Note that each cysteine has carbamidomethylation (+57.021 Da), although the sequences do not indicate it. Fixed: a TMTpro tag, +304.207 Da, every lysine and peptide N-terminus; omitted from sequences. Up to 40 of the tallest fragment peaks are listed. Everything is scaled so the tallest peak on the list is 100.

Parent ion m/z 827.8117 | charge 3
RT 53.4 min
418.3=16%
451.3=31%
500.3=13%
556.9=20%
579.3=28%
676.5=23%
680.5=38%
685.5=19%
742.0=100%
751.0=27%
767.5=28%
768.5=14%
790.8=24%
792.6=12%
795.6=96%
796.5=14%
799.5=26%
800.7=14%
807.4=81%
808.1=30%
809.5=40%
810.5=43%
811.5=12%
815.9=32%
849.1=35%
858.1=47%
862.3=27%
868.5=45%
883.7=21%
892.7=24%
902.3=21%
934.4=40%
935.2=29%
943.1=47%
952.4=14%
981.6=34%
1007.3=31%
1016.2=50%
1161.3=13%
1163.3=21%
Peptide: TISQHQISTSIITSTQK (prob. 0.98)
Mods: only the fixed ones; Calculated monoisotopic mass: 2480.4095 Da; Share of listed intensity explained: 59%; Bonds covered: 8 of 16; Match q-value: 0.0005; Organism: Homo sapiens
Peaks accounted for: 451.3 (y1), 500.3 (b6^2), 556.9 (b7^2), 579.3 (y2), 676.5 (y10-H2O^2), 680.5 (y3), 685.5 (y10^2 or b10-H2O^2), 742.0 (y11^2), 751.0 (b11^2), 767.5 (y4), 768.5 (y4 isotope), 807.4 (b12^2), 849.1 (b13-H2O^2), 858.1 (b13^2), 868.5 (y5), 892.7 (b14-H2O^2), 943.1 (b15-H2O^2), 952.4 (b15^2), 981.6 (y6), 1007.3 (b16-H2O^2), 1016.2 (b16^2)

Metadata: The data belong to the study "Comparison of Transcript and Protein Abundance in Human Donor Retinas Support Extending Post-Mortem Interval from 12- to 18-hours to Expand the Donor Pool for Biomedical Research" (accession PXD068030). Material from Homo sapiens was analysed. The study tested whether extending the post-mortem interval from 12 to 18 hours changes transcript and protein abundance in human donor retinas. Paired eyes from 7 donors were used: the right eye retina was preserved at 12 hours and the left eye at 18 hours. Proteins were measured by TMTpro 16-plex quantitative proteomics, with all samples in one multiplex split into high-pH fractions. Experimental condition: material: retina (macular punch inferior to fovea); mixed in multiplex: post-mortem interval 12 h and 18 h, 7 donors; fraction: high pH fraction 30% acetonitrile. Proteolytic enzyme: trypsin. Peptides were fragmented with CID and the spectra were recorded on Orbitrap Eclipse. MS2 resolution: low (0.5 m/z tolerance).